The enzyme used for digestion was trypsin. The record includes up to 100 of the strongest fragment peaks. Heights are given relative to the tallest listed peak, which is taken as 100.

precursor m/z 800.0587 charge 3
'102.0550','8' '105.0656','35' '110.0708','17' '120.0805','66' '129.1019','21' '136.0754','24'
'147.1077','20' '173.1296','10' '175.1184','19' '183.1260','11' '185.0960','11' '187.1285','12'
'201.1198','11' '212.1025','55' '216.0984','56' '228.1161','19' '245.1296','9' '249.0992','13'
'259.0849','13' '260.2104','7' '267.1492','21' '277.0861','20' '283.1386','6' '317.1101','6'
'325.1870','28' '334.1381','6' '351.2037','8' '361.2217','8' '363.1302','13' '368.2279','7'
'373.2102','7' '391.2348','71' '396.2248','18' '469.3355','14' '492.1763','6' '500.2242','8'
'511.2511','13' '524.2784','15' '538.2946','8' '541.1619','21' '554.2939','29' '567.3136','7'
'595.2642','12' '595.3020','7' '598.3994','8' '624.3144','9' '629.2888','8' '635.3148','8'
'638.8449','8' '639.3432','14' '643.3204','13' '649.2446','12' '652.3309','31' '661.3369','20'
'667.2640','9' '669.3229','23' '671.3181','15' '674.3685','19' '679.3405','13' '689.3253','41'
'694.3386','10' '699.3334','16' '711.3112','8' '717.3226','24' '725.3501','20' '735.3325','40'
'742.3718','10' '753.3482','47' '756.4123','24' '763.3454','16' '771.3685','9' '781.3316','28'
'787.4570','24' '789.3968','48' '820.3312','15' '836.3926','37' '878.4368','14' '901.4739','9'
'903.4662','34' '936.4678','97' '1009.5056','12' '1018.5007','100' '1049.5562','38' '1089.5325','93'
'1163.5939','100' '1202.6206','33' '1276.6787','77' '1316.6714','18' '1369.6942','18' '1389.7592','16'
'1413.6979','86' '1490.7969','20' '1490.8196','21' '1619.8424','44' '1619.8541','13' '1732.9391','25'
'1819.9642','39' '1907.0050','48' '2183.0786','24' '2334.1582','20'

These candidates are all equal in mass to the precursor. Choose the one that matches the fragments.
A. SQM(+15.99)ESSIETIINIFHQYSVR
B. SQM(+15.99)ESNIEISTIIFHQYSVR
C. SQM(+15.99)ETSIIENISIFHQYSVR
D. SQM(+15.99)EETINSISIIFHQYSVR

Answer A: SQM(+15.99)ESSIETIINIFHQYSVR.

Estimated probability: 0.99
Interpreted peaks: 102.0550 immonium E | 110.0708 immonium H | 120.0805 immonium F | 136.0754 immonium Y | 175.1184 y1 | 216.0984 b2 | 361.2217 y3 | 363.1302 b3 | 492.1763 b4 | 524.2784 y4 | 635.3148 y5-17 | 638.8449 y10^2 | 652.3309 y5 | 789.3968 y6 | 901.4739 y15-18^2 | 936.4678 y7 | 1009.5056 y17-18^2 | 1049.5562 y8 | 1163.5939 y9 | 1276.6787 y10 | 1389.7592 y11 | 1490.8196 y12 | 1619.8541 y13 | 1732.9391 y14 | 1819.9642 y15 | 1907.0050 y16 | 2183.0786 y18